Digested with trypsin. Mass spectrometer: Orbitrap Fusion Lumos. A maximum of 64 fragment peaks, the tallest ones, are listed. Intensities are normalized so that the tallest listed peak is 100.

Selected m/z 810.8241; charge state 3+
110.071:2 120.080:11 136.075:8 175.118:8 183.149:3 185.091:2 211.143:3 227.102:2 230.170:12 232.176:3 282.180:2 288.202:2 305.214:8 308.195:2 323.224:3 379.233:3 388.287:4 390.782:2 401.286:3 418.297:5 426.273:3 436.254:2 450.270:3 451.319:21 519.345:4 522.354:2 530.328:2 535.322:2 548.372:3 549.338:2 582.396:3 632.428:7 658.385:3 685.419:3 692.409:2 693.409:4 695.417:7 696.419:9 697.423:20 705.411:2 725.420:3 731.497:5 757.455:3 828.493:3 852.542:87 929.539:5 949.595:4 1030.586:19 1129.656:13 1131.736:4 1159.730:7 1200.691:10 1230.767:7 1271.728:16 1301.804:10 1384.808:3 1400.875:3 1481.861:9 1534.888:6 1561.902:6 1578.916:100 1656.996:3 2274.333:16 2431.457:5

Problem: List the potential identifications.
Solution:
1. [TMTpro]-K[TMTpro]DPPLAAVTTAVQELLR: 0.99

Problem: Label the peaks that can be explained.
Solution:
y1	175.118
internal-PL-CO	183.149
internal-PL	211.143
internal-PLA	282.180
y2	288.202
tag ion	305.214
internal-PPL	308.195
y6++	379.233
y3	401.286
internal-PPLAA	450.270
y4	530.328
internal-PPLAAV	549.338
y5	658.385
y6	757.455
y7	828.493
b2	852.542
y8	929.539
b3	949.595
y9	1030.586
y10	1129.656
a5	1131.736
b5	1159.730
y11	1200.691
b6	1230.767
y12	1271.728
b7	1301.804
y13	1384.808
b8	1400.875
y14	1481.861
y15-NH3	1561.902
y15	1578.916